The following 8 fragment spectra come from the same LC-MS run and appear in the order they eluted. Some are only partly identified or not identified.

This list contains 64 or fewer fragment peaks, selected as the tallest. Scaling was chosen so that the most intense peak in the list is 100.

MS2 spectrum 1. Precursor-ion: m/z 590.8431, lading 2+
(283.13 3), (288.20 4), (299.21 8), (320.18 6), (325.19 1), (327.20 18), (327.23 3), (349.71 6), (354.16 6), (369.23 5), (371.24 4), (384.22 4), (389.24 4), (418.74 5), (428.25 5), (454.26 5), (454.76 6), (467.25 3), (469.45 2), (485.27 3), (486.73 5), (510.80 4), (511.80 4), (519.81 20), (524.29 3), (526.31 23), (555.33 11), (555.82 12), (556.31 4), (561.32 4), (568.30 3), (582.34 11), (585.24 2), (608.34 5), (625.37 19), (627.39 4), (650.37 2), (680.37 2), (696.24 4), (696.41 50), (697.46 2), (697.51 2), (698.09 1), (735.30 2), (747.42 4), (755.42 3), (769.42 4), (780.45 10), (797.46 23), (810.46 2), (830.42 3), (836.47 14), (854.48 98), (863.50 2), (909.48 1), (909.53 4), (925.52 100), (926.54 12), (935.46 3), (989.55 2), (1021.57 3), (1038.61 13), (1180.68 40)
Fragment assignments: 288.20: y2 +LR; 526.31: y4 +HT; 625.37: y5 +V; 696.41: y6 +A; 797.46: y7 +T; 854.48: y8 +G; 925.52: y9 +A; 1038.61: y10 +L; 519.81: y10²⁺; 555.33: y11²⁺ +A; 327.20: b4; 384.22: b5 +G; 485.27: b6 +T; 556.31: b7 +A; 371.24: y3-H2O; 780.45: y7-NH3; 836.47: y8-H2O; 418.74: y8-H2O²⁺; 454.26: y9-H2O²⁺; 1021.57: y10-NH3; 510.80: y10-H2O²⁺; 467.25: b6-H2O; 299.21: a4; 1180.68: prec
Proposed peptide: AALAGTAVHTLR (0.99)
Error: -0.6 ppm | Bond coverage: 9 of 11 | Taxon: Akkermansia muciniphila | Neutral mass: 1179.672 Da

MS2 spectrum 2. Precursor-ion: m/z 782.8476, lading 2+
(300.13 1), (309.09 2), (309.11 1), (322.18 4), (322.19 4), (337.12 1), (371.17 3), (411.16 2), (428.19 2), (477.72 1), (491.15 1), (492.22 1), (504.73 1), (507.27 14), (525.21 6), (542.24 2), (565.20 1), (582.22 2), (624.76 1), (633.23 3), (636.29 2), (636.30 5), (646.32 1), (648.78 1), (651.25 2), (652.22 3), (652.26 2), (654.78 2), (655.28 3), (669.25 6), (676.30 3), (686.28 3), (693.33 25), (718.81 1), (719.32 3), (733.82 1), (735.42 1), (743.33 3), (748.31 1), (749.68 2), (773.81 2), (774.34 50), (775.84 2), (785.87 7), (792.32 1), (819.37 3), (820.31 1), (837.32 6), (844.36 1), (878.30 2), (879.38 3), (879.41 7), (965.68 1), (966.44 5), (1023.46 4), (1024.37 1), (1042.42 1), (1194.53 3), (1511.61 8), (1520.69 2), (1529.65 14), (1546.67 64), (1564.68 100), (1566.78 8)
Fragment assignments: 322.19: y2 +FR; 507.27: y4 +GQ; 636.30: y5 +E; 693.33: y6 +G; 879.41: y7 +W; 966.44: y8 +S; 1023.46: y9 +G; 1194.53: y11 +GN; 654.78: y12²⁺ +N; 718.81: y13²⁺ +Q; 371.17: b3 +QQN; 428.19: b4 +G; 542.24: b5 +N; 686.28: b7 +GS; 676.30: y6-NH3; 411.16: b4-NH3; 525.21: b5-NH3; 582.22: b6-NH3; 669.25: b7-NH3; 774.34: prec-NH3²⁺; 1564.68: prec; 300.13: int. QNG; 655.28: y12²⁺ 13C
Proposed peptide: QQNGNGSWGEGQFR (0.99)
Error: -0.5 ppm | Bond coverage: 11 of 13 | Taxon: Akkermansia muciniphila | Neutral mass: 1563.681 Da

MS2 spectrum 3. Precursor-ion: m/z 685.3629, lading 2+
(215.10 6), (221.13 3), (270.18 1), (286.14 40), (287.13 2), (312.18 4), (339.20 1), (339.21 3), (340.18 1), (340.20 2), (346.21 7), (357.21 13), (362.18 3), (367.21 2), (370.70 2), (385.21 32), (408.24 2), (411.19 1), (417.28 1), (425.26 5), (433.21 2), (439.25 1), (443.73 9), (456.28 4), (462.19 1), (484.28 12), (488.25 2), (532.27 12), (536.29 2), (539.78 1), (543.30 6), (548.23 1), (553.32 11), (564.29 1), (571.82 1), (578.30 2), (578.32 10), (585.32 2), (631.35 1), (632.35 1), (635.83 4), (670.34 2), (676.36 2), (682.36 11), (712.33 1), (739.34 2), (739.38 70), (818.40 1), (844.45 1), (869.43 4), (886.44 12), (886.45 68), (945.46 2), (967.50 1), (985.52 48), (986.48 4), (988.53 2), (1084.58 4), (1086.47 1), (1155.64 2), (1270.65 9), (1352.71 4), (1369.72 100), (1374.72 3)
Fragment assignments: 312.18: y2 +HR; 425.26: y3 +L; 553.32: y4 +Q; 682.36: y5 +E; 739.38: y6 +G; 886.45: y7 +F; 443.73: y7²⁺; 985.52: y8 +V; 1084.58: y9 +V; 1155.64: y10 +A; 578.32: y10²⁺; 1270.65: y11 +D; 635.83: y11²⁺; 215.10: b2 +VD; 286.14: b3 +A; 385.21: b4 +V; 484.28: b5 +V; 631.35: b6 +F; 945.46: b9 +GEQ; 408.24: y3-NH3; 536.29: y4-NH3; 869.43: y7-NH3; 967.50: y8-H2O; 357.21: a4; 456.28: a5; 676.36: prec-H2O²⁺; 1369.72: prec; 433.21: int. VFGE; 462.19: int. FGEQ
Proposed peptide: VDAVVFGEQLHR (0.99)
Error: -2.7 ppm | Bond coverage: 10 of 11 | Taxon: Akkermansia muciniphila | Neutral mass: 1368.711 Da

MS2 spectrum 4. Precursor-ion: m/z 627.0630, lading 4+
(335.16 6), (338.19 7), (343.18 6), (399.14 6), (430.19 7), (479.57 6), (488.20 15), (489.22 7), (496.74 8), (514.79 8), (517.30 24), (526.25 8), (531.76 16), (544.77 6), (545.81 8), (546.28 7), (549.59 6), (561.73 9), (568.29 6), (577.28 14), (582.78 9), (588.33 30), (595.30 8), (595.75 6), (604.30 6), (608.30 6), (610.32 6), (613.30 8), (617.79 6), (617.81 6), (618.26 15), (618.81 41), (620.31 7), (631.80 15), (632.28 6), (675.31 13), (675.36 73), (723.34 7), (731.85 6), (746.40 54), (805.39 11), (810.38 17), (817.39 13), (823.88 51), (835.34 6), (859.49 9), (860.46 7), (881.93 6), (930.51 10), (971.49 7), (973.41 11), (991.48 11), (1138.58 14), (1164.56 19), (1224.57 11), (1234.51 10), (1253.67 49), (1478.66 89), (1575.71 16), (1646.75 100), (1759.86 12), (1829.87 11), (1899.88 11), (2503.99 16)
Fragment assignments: 517.30: y5; 588.33: y6 +A; 675.36: y7 +S; 338.19: y7²⁺; 746.40: y8 +A; 859.49: y9 +L; 930.51: y10 +A; 488.20: b5; 531.76: b10²⁺; 675.31: b12²⁺ +TW; 1478.66: b13 +E; 1575.71: b14 +P; 1646.75: b15 +A; 823.88: b15²⁺; 549.59: b15³⁺; 1759.86: b16 +L; 399.14: b4-H2O; 1899.88: b18-H2O
Proposed peptide: TDAEAPHRPSTWEPALASAAEAVK (0.90)
Error: -2.7 ppm | Bond coverage: 10 of 23 | Taxon: Akkermansia muciniphila | Neutral mass: 2504.223 Da

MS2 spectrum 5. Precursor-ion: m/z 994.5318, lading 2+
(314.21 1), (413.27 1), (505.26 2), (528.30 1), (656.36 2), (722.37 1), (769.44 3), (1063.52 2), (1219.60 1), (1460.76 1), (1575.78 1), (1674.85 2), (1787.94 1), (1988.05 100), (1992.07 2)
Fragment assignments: 505.26: y5; 1063.52: y10; 1219.60: y12 +GV; 1460.76: y14 +QL; 1575.78: y15 +D; 1674.85: y16 +V; 1787.94: y17 +I; 314.21: b3 +SII; 413.27: b4 +V; 528.30: b5 +D; 656.36: b6 +Q; 769.44: b7 +L; 722.37: y14-NH3²⁺; 1988.05: prec
Proposed peptide: SIIVDQLGVESDKVTADAK (0.90)
Error: +0.9 ppm | Bond coverage: 8 of 18 | Taxon: Akkermansia muciniphila | Neutral mass: 1987.049 Da

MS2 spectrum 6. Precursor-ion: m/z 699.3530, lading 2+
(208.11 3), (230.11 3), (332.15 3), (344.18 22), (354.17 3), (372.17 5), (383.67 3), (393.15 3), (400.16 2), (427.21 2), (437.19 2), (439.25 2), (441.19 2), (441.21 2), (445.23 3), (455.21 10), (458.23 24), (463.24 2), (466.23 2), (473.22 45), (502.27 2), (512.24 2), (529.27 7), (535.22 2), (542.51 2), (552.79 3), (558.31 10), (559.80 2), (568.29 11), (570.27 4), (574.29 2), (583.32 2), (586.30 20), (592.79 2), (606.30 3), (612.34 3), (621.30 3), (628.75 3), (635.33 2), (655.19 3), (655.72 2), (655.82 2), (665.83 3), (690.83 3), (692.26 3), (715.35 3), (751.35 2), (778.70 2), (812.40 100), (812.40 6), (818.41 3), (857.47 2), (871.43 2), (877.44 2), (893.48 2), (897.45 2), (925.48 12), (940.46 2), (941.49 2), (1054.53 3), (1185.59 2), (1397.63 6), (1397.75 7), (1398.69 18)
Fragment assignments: 458.23: y4; 529.27: y5 +A; 715.35: y6 +W; 812.40: y7 +P; 925.48: y8 +L; 463.24: y8²⁺; 1054.53: y9 +E; 344.18: b3 +TLE; 473.22: b4 +E; 586.30: b5 +L; 940.46: b8 +PWA; 441.21: y4-NH3; 512.24: y5-NH3; 455.21: b4-H2O; 568.29: b5-H2O; 445.23: a4; 558.31: a5; 690.83: prec-NH3²⁺; 372.17: int. LEE
Proposed peptide: TLEELPWAPADR (0.99)
Error: -5.2 ppm | Bond coverage: 6 of 11 | Taxon: Akkermansia muciniphila | Neutral mass: 1396.691 Da

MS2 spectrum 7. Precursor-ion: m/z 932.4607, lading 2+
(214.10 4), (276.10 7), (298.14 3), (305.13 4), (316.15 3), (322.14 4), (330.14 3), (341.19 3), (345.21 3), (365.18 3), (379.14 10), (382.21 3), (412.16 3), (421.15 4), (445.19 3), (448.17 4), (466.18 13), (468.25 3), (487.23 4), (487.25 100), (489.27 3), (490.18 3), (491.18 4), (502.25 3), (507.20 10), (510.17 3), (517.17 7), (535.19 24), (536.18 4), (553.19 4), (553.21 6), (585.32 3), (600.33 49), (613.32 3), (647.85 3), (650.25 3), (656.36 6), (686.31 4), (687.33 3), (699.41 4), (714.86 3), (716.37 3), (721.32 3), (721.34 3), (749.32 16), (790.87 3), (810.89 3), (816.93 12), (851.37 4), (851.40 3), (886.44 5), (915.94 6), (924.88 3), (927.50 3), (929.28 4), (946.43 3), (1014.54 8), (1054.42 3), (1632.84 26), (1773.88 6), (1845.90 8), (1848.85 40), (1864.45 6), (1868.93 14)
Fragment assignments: 487.25: y5; 600.33: y6 +L; 699.41: y7 +V; 927.50: y9 +DL; 1014.54: y10 +S; 656.36: y13²⁺ +PVT; 1632.84: y16 +FSS; 816.93: y16²⁺; 379.14: b3 +AC[Carbamidomethyl]F; 466.18: b4 +S; 553.21: b5 +S; 650.25: b6 +P; 749.32: b7 +V; 316.15: y3-NH3; 647.85: y13-NH3²⁺; 448.17: b4-H2O; 535.19: b5-H2O; 613.32: int. PVTSDL
Proposed peptide: AC[Carbamidomethyl]FSSPVTSDLVLPGGEK (0.99)
Error: -0.8 ppm | Bond coverage: 11 of 17 | Taxon: Akkermansia muciniphila | Neutral mass: 1862.907 Da

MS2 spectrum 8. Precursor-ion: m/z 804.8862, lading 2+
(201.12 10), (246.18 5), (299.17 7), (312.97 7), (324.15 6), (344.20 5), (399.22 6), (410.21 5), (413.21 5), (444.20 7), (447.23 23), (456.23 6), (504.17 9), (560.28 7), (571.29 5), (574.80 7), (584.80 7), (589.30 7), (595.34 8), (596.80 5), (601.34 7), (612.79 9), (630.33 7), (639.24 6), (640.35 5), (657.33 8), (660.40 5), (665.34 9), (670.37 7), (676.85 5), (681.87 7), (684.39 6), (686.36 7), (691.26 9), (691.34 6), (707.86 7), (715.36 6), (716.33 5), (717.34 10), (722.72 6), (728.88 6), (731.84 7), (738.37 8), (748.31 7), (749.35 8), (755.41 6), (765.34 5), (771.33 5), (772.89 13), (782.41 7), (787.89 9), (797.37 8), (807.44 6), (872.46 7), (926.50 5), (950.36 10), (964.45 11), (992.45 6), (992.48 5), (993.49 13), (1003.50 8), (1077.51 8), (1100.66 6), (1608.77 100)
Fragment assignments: 447.23: y3 +NWK; 992.48: y8; 596.80: y10²⁺ +SL; 772.89: prec-CH4SO²⁺; 1608.77: prec
Proposed peptide: IGDMSLGEM[Oxidation]LVNWK (0.55)
Neutral mass: 1607.758 Da

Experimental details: The specimen is from Akkermansia muciniphila ATCC BAA-835. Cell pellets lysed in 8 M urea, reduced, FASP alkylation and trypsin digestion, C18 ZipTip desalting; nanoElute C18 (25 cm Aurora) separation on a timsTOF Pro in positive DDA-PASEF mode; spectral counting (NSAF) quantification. Sample details: strain: ATCC BAA-835; treatment: monoculture; medium: BHI base medium; material: cell pellet; time: 24 h. The enzyme used for digestion was trypsin. Acquisition was done on timsTOF Pro.